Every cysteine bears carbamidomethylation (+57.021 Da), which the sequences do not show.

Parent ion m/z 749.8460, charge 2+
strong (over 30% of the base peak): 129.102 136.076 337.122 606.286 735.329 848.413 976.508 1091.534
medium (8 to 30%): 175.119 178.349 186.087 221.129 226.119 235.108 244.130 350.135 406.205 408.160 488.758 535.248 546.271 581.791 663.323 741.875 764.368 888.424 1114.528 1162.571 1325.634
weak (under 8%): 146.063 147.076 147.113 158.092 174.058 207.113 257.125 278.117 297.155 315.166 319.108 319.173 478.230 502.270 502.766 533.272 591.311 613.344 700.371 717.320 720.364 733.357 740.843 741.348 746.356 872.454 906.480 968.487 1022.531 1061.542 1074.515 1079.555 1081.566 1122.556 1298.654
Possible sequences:
  (+42.01)-MYADKLEAESGSR - 0.99
Mods: acetylation on the N-terminus; Chemical formula: C62H99N17O24S; Theoretical neutral mass: 1497.6770 Da; Observed mass: 1497.677 Da; Order not shown by the fragments: G11-S12
Identified fragments:
y1: 175.119
y3: 319.173
y4: 406.205
y5: 535.248
y6: 606.286
y7: 735.329
y8: 848.413
y9: 976.508
y9++: 488.758
y10: 1091.534
y10++: 546.271
y11: 1162.571
y11++: 581.791
y12: 1325.634
y12++: 663.323
b1: 174.058
b2: 337.122
b3: 408.160
b6: 764.368
y1-NH3: 158.092
y7-H2O: 717.320
y10-NH3: 1074.515
b2-H2O: 319.108
b6-H2O: 746.356
a1: 146.063
parent-H2O++: 740.843
internal YA-CO: 207.113
internal YA: 235.108
internal DK: 244.130
internal ADK: 315.166
internal YAD: 350.135
internal YADK: 478.230
Imm-Y: 136.076
parent-H2O++ iso1: 741.348

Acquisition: Taxonomy: Arabidopsis thaliana. Recorded for this sample: material: whole seedlings; time: 11 days old. Proteolytic enzyme: trypsin. Spectra were acquired by HCD fragmentation; the instrument was Orbitrap Fusion Lumos.